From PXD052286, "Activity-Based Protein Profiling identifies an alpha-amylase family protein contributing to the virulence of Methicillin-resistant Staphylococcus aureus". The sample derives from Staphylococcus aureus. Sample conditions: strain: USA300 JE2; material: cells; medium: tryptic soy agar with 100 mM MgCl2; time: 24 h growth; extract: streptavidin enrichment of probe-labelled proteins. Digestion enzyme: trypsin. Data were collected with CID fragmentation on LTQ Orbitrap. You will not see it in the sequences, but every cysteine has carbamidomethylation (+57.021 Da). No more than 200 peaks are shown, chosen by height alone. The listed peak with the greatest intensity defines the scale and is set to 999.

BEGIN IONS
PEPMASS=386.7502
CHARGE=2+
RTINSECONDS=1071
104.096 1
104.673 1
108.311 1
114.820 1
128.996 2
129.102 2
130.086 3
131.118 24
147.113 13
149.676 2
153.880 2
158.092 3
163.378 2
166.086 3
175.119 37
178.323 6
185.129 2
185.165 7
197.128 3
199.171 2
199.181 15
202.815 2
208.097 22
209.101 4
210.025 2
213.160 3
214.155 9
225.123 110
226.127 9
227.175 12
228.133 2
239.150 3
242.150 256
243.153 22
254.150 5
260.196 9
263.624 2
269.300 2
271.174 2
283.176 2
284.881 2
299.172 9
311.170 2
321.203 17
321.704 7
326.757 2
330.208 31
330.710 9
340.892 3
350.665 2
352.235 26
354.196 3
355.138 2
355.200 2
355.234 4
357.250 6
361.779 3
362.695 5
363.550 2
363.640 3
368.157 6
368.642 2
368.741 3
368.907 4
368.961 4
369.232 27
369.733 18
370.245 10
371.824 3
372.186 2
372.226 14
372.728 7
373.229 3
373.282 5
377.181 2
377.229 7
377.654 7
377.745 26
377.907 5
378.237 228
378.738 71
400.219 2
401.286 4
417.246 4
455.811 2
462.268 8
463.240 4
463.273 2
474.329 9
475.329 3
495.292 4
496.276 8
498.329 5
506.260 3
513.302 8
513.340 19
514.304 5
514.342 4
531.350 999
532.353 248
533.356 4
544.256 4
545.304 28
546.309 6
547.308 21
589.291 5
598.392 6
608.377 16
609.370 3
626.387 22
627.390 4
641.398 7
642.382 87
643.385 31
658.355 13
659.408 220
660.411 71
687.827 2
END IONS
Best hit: IQGTLIK
Posterior probability: 90%
Modifications: none
Chemical formula: C35H65N9O10
Monoisotopic mass: 771.4854 Da
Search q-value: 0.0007
Order not shown by the fragments: none
Assignments:
- 129.102: y1-H2O
- 130.086: y1-NH3
- 147.113: y1
- 199.181: int(LI-CO)
- 214.155: a2
- 225.123: b2-NH3
- 226.127: b2-NH3 13C
- 227.175: int(LI)
- 242.150: b2
- 243.153: b2 13C
- 260.196: y2
- 271.174: a3
- 299.172: b3
- 321.203: y6-H2O 2+
- 321.704: y6-H2O 2+ 13C
- 330.208: y6 2+
- 330.710: y6 2+ 13C
- 372.226: a4
- 373.229: a4 13C
- 373.282: y3
- 377.745: p-H2O 2+
- 378.237: p-NH3 2+
- 378.738: p-NH3 2+ 13C
- 400.219: b4
- 474.329: y4
- 475.329: y4 13C
- 495.292: b5-H2O
- 496.276: b5-NH3
- 513.302: b5
- 513.340: y5-H2O
- 514.304: b5 13C
- 514.342: y5-H2O 13C
- 531.350: y5
- 532.353: y5 13C
- 533.356: y5 13C2
- 598.392: a6
- 608.377: b6-H2O
- 626.387: b6
- 627.390: b6 13C
- 641.398: y6-H2O
- 642.382: y6-NH3
- 643.385: y6-NH3 13C
- 659.408: y6
- 660.411: y6 13C